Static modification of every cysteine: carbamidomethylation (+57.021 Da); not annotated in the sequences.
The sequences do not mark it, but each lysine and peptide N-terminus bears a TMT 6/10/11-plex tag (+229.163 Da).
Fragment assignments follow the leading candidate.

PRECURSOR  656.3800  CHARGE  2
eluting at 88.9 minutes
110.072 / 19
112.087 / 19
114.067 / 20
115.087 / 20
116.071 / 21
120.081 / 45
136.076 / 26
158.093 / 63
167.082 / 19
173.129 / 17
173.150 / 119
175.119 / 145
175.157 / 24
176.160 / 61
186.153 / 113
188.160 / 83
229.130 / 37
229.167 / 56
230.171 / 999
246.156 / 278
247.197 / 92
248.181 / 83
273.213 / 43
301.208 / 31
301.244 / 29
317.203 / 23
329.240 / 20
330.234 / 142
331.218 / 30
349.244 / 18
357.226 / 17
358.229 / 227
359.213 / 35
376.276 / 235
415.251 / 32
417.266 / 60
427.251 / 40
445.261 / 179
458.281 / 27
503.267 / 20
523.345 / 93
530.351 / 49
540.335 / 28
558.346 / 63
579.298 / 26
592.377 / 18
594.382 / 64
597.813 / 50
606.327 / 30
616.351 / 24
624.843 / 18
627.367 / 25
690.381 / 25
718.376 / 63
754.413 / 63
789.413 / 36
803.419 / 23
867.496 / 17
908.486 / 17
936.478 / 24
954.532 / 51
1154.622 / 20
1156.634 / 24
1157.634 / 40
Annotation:
376.276	y1
523.345	y2
594.382	y3
754.413	y4
867.496	y5
954.532	y6
358.229	b1
445.261	b2
558.346	b3
718.376	b4
789.413	b5
936.478	b6
427.251	b2-H2O
540.335	b3-H2O
330.234	a1
417.266	a2
530.351	a3
690.381	a4
908.486	a6
120.081	imm. F
230.171	cleaved tag
Leading candidate: QSICAFK
Estimated confidence: 99%
Lower-ranked matches: none found
Molecular formula: C53[13C]8H100N12[15N]2O15S
Monoisotopic mass: 1310.7422 Da
Explained intensity: 57%
Bond coverage: 6 of 6
Protein match: Phosphoribulokinase, chloroplastic (EMIHUDRAFT_432636, R1E1E6)
Position in protein: 357-363
Organism: Emiliania huxleyi

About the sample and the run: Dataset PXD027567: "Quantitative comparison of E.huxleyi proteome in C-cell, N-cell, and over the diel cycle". This sample is of Emiliania huxleyi origin. Proteins were proteolysed with trypsin. Fragmentation was carried out by HCD, with Q Exactive HF as the instrument.